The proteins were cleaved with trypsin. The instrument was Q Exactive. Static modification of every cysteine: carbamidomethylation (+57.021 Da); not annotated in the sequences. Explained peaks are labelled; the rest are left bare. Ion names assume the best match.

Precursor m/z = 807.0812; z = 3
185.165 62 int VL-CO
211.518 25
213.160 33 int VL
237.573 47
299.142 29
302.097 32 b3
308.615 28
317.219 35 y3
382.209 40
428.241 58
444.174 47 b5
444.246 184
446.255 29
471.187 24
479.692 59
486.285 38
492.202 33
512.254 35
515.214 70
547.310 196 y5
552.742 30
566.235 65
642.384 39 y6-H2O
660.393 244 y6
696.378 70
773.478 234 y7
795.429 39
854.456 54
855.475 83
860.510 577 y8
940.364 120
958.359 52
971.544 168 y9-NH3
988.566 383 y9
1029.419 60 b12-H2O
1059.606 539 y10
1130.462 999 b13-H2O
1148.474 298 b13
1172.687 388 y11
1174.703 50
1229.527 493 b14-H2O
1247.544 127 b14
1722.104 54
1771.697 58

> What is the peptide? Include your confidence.
AN(deam)DAAGDGTTTATVLAQSIITEGLK, probable, 95%